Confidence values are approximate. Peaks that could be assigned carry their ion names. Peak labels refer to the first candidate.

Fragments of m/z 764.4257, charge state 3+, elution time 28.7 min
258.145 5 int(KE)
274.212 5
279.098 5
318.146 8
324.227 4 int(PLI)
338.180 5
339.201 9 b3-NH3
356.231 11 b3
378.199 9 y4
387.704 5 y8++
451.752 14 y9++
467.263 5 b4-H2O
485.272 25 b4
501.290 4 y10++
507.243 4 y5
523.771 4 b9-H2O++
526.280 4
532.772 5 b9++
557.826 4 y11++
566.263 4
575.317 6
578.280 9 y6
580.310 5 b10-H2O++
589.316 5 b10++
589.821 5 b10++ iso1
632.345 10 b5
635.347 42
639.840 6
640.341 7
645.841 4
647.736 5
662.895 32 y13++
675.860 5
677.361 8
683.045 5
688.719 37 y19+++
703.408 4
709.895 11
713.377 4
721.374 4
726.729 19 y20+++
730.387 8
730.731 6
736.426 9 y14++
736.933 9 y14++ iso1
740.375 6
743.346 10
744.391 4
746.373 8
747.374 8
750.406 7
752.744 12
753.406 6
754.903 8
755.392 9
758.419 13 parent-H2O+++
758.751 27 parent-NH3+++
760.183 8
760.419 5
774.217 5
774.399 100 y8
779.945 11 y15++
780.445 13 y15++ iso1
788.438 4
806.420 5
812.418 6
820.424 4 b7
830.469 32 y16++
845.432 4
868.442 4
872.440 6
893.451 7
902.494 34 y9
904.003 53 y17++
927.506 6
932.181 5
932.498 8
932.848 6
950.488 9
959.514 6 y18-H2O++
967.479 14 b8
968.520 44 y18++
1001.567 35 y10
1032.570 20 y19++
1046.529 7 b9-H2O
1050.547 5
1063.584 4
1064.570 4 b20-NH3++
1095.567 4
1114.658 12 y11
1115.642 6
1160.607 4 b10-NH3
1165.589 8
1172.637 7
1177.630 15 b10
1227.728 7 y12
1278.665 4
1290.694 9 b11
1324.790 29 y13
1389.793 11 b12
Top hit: LNKEFTSFPLIVKPVAEGSSK
Conf.: 99%
Modified residues: none
Formula: C106H171N25O31
Calculated monoisotopic mass: 2290.2573 Da
Matched intensity: 67%
Cleavages seen: 16 of 20
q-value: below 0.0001
Source protein: D-alanine--D-alanine ligase (BHS09_20155, A0AAE6G1V8)
Protein positions: 482-502
Taxon: Myxococcus xanthus

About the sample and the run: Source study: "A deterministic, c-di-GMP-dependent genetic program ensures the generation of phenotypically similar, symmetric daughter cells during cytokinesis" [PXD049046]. Sample: Myxococcus xanthus. Recorded for this sample: material: cells; treatment: biotin 100 µM and cephalexin 35 µg/ml; time: 4 h; medium: 1% CTT liquid medium; extract: streptavidin enrichment of biotinylated proteins, on-bead tryptic digest. Digested with trypsin. Mass spectrometer Orbitrap Exploris 480, fragmentation HCD.